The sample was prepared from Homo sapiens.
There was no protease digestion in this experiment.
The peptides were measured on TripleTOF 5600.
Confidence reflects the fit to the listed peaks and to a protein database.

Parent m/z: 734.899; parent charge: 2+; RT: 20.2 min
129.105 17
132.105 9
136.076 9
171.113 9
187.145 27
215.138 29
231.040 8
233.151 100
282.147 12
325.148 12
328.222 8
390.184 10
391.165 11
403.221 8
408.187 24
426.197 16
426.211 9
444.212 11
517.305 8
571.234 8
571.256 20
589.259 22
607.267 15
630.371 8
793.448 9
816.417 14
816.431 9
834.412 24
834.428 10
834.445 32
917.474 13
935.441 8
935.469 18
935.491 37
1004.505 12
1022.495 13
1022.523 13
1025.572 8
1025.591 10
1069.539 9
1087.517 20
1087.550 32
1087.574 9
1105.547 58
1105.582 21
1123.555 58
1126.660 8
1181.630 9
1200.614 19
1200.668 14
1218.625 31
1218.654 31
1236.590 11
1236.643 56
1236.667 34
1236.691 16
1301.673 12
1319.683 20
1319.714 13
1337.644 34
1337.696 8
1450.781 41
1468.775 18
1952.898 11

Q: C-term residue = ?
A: It is leucine or isoleucine (L/I).

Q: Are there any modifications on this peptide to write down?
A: No.

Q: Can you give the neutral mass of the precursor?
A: Result 1467.783 Da; calc: (m/z − 1.00728) × 2.

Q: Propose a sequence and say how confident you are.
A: SGPTTYKVTSTLTI - 99%

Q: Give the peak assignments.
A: 136.076: Imm-Y, 215.138: y2-H2O, 233.151: y2, 325.148: b4-H2O, 328.222: y3-H2O, 403.221: internal TSTL, 426.197: b5-H2O, 444.212: b5, 589.259: b6-H2O, 607.267: b6, 816.431: b8-H2O, 834.428: b8, 917.474: b9-H2O, 935.491: b9, 1004.505: b10-H2O, 1022.523: b10, 1025.591: y9, 1105.547: b11-H2O, 1123.555: b11, 1218.625: b12-H2O, 1236.643: b12, 1319.683: b13-H2O, 1337.696: b13

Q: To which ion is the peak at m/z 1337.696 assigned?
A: The ion at m/z 1337.696 is b13, corresponding to the first 13 residues (SGPTTYKVTSTLT), charge 1+.

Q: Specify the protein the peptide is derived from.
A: Immunoglobulin heavy constant mu (IGHM, P01871), residues 171 to 184 (shared; other genes: 1).